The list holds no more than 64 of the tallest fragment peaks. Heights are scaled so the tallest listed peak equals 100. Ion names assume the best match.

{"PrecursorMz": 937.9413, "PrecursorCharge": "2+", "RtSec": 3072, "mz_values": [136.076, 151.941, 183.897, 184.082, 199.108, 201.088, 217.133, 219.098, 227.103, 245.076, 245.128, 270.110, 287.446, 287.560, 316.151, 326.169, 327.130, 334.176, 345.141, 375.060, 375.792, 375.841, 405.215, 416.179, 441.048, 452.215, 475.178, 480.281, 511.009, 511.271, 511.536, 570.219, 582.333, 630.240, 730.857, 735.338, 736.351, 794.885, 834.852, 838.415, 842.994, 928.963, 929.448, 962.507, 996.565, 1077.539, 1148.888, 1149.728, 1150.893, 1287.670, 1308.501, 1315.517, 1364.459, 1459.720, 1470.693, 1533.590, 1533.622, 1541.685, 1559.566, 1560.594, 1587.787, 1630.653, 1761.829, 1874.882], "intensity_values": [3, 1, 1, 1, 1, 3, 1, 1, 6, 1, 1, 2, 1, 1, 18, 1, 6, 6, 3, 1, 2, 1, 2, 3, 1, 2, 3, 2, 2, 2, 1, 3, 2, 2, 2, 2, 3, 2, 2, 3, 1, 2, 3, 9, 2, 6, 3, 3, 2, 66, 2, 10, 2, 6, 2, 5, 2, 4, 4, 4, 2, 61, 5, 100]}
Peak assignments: {"y3": 334.18, "y4": 405.22, "y9": 962.51, "y10": 1077.54, "y12": 1287.67, "y14": 1459.72, "y16": 1587.79, "y18": 1761.83, "b2": 201.09, "b4": 345.14, "b5": 416.18, "b15": 1470.69, "b3-H2O": 270.11, "b4-H2O": 327.13, "b7-H2O": 570.22, "prec-NH3++": 929.45, "prec": 1874.88, "int LDS": 316.15}
ID: (ac)-ASSGAGDPLDSKRGEAPFA, 99%
Modified residues: acetylation on the N-terminus | Molecular formula: C79H123N23O30 | Calculated monoisotopic mass: 1873.8806 Da | Error: -6.7 ppm | Backbone bonds with an ion: 10 of 18 | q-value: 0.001 | Protein's organism: Homo sapiens | Order not shown by the fragments: G6-D7, P8-L9, S11-E15, P17-A19

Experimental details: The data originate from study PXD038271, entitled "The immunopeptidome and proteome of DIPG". The sample analysed here came from Homo sapiens. Recorded for this sample: strain: SU-DIPG35; material: cultured cells; health: diffuse intrinsic pontine glioma; medium: tumor stem medium; extract: HLA-A2 peptide pull-down (BB7.2); method: Q Exactive Plus, nanoLC-MS/MS DDA. The analysis was done without digesting the sample with a protease.